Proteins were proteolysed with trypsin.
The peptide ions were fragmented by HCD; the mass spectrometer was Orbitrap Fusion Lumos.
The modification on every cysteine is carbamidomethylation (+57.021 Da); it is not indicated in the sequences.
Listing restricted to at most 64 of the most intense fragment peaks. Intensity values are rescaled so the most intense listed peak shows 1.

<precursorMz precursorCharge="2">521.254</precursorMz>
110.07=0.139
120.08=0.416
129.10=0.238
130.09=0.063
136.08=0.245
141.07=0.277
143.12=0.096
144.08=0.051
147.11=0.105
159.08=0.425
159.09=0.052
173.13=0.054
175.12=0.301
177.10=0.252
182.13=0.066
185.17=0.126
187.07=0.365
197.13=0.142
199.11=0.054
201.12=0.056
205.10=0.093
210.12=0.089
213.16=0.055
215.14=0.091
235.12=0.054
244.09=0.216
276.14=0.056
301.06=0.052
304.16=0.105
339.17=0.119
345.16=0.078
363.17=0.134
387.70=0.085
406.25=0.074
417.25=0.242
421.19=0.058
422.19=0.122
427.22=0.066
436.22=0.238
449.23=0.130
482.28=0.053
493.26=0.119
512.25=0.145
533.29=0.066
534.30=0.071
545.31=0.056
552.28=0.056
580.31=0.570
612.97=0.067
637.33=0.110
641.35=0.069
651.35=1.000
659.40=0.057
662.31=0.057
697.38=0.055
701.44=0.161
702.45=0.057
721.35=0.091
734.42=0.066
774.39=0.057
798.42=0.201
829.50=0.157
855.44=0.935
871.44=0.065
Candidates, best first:
1) GEGFAYLER - 99%
Modified residues: none
Molecular formula: C47H68N12O15
Theoretical neutral mass: 1040.4927 Da
Explained intensity: 56%
Bond coverage: 7 of 8
Neutral mass: 1040.493 Da
Residues whose order the peaks leave open: G1-E2
Interpreted peaks:
m/z 175.12: y1 +R
m/z 304.16: y2 +E
m/z 417.25: y3 +L
m/z 580.31: y4 +Y
m/z 651.35: y5 +A
m/z 798.42: y6 +F
m/z 855.44: y7 +G
m/z 187.07: b2 +GE
m/z 244.09: b3 +G
m/z 159.08: a2
m/z 512.25: precursor-18^2
m/z 177.10: internal GF-28
m/z 205.10: internal GF
m/z 276.14: internal GFA
m/z 120.08: imm. F
m/z 136.08: imm. Y